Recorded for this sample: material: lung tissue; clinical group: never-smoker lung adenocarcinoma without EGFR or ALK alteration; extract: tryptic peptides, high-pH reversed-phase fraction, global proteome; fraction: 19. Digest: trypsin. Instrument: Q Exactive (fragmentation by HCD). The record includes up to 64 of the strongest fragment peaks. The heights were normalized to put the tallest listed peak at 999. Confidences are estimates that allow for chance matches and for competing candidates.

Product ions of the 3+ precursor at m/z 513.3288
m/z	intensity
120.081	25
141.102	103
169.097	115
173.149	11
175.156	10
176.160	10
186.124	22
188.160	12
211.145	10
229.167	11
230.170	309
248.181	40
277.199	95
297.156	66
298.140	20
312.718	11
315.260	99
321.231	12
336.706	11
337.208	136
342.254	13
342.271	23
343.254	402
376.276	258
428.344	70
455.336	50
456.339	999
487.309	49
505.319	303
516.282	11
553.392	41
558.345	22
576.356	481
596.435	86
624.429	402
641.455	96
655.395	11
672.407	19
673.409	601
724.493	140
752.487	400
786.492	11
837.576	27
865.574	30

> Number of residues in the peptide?
Peptide length = 10 residues.

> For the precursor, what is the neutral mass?
The value is 1536.965 Da, the product of (m/z − 1.00728) and 3.

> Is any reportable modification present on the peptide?
Yes. The peptide carries the following: a TMT 6/10/11-plex tag on the N-terminus and a TMT 6/10/11-plex tag on K10.

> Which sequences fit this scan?
[TMT6plex]-LLPAQLPAEK[TMT6plex]
Chance of being right: 99%
Other candidates: none

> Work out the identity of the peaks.
y(1)+ +K[TMT6plex] at 376.276 | y(2)+ +E at 505.319 | y(3)+ +A at 576.356 | y(4)+ +P at 673.409 | y(4)++ at 337.208 | y(5)+ +L at 786.492 | b(1)+ +[TMT6plex]-L at 343.254 | b(2)+ +L at 456.339 | b(3)+ +P at 553.392 | b(4)+ +A at 624.429 | b(5)+ +Q at 752.487 | b(6)+ +L at 865.574 | y(2)-H2O+ at 487.309 | y(3)-H2O+ at 558.345 | y(4)-H2O+ at 655.395 | a(1)+ at 315.260 | a(2)+ at 428.344 | a(4)+ at 596.435 | a(5)+ at 724.493 | a(6)+ at 837.576 | int PA-CO at 141.102 | int PA at 169.097 | int LP at 211.145 | int PAQ at 297.156 | int PAE at 298.140 | whole tag at 230.170